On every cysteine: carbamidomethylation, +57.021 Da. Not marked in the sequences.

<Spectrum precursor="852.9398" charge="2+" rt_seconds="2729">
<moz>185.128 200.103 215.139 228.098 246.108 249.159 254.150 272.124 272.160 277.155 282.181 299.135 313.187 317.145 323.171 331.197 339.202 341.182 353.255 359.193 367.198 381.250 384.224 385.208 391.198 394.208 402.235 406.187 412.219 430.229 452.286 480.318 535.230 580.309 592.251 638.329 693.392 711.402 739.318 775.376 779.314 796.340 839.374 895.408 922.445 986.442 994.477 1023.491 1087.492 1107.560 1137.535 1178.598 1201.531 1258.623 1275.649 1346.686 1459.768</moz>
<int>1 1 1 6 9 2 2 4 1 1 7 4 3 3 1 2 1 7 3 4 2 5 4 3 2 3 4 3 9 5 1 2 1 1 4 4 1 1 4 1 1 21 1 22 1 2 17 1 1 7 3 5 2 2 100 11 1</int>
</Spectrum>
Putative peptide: SGTLAPALVVGFGEACR
How sure: 99%
Mods: only the fixed ones; Molecular formula: C74H121N21O23S; Mass error: -0.8 ppm; Bonds covered: 12 of 16; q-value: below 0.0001; Protein: cysteine desulfurase (CTHT_0051230, G0SDB9); Measured neutral mass: 1703.865 Da; Order not shown by the fragments: S1-T3, A15-R17
Labelled peaks: 406.187 y3 | 535.230 y4 | 592.251 y5 | 739.318 y6 | 796.340 y7 | 895.408 y8 | 994.477 y9 | 1107.560 y10 | 1178.598 y11 | 1275.649 y12 | 638.329 y12^2 | 1346.686 y13 | 1459.768 y14 | 246.108 b3 | 359.193 b4 | 430.229 b5 | 711.402 b8 | 779.314 y7-17 | 1258.623 y12-17 | 228.098 b3-18 | 341.182 b4-18 | 412.219 b5-18 | 580.309 b7-18 | 693.392 b8-18 | 331.197 a4 | 402.235 a5 | 185.128 int LA | 215.139 int TL | 254.150 int GTL-18 | 272.160 int GTL | 282.181 int LAP | 381.250 int PALV | 480.318 int PALVV

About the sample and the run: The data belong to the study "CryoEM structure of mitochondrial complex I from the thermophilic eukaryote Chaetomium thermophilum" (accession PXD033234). Organism of origin: Thermochaetoides thermophila. Purified complex I reduced with TCEP, alkylated with IAA, digested on S-Trap, C18 desalted; nanoLC on 50 cm C18 column, 45 min gradient, Orbitrap Fusion Lumos data-dependent HCD. Conditions of this sample: material: purified mitochondrial complex I. Enzymatic digestion was performed using trypsin. Tandem mass spectra were obtained on Orbitrap Fusion Lumos by means of HCD fragmentation.